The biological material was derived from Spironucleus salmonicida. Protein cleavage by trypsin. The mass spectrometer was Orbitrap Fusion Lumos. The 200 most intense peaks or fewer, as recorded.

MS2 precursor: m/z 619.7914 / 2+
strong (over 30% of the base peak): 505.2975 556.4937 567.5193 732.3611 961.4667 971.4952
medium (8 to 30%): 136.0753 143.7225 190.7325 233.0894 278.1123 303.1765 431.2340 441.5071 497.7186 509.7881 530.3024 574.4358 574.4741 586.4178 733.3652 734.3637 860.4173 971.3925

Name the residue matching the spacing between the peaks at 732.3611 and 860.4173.
Subtraction gives 128.0562, which matches the residue mass of glutamine (Q) (128.0586).

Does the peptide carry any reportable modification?
No, there is none to report.

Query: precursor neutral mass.
The value is 1237.568 Da, the product of (m/z − 1.00728) and 2.

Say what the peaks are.
| m/z | ion |
|---|---|
| 303.1765 | y2 |
| 431.2340 | y3 |
| 530.3024 | y4 |
| 732.3611 | y6 |
| 860.4173 | y7 |
| 961.4667 | y8 |
| 278.1123 | b2 |
| 136.0753 | immonium Y |
| 733.3652 | y6 iso1 |
| 734.3637 | y6 iso2 |

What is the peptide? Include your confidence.
YNTQSDVQQR
Est. probability: 99%

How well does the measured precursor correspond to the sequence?
m/z calculated: 619.7916. Resulting error: -0.4 ppm.

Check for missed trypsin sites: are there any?
No missed cleavages.